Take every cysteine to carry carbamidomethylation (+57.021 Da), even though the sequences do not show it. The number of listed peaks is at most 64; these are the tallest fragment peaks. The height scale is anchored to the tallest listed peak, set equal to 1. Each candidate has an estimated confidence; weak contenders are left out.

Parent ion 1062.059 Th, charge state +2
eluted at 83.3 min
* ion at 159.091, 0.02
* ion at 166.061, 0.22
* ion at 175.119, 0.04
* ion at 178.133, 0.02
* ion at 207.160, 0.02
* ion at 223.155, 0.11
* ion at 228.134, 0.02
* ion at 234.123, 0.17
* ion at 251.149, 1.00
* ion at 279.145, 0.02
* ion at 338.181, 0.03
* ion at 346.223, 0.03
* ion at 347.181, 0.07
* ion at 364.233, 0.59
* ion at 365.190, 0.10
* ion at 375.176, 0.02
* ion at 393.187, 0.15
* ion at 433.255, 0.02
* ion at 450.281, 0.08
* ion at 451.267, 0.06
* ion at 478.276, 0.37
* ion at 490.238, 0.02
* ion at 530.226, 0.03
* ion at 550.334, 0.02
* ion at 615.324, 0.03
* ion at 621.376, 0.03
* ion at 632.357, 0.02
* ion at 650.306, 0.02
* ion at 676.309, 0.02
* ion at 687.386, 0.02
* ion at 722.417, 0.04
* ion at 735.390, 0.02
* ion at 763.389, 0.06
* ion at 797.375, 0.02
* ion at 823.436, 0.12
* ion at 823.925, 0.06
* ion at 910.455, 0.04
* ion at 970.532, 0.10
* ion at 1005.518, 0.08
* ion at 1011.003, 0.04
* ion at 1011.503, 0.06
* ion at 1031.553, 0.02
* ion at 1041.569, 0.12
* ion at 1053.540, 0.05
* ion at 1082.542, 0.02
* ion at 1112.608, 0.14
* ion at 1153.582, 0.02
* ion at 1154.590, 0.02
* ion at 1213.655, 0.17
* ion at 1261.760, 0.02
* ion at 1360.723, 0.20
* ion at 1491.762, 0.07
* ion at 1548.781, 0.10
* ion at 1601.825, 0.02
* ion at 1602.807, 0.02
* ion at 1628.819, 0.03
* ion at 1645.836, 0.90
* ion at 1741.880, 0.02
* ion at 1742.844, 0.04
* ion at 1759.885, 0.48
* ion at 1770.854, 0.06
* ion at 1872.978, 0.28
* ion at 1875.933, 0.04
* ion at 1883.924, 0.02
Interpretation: IHINPGMFTAAFTTAVIYR
Posterior probability: 0.99
Competing matches: none close
Modifications: none; Elemental formula: C99H151N25O25S; Calculated monoisotopic mass: 2122.1034 Da; Backbone bonds with an ion: 17 of 18; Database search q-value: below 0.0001; Precursor neutral mass: 2122.103 Da; Residues whose order the peaks leave open: F12-T13
Assigned peaks: 175.12 -> y1, 338.18 -> y2, 451.27 -> y3, 550.33 -> y4, 621.38 -> y5, 722.42 -> y6, 970.53 -> y8, 1041.57 -> y9, 1112.61 -> y10, 1213.66 -> y11, 1360.72 -> y12, 1491.76 -> y13, 1548.78 -> y14, 1645.84 -> y15, 1759.89 -> y16, 1872.98 -> y17, 1005.52 -> y18²⁺, 251.15 -> b2, 364.23 -> b3, 478.28 -> b4, 763.39 -> b7, 910.46 -> b8, 1011.50 -> b9, 1082.54 -> b10, 1153.58 -> b11, 433.26 -> y3-H2O, 1628.82 -> y15-NH3, 1741.88 -> y16-H2O, 1742.84 -> y16-NH3, 346.22 -> b3-H2O, 615.32 -> b6-NH3, 223.16 -> a2, 450.28 -> a4, 735.39 -> a7, 1053.54 -> precursor-NH3²⁺, 228.13 -> internal-IN, 365.19 -> internal-HIN, 1154.59 -> b11 13C

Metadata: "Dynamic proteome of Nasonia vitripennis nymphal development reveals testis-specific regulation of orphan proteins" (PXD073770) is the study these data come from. Species sampled: Nasonia vitripennis. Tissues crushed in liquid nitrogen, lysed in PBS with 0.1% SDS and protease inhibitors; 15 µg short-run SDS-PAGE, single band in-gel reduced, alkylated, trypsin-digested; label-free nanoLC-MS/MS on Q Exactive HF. Enzyme used for proteolysis: trypsin. The data come from Q Exactive HF.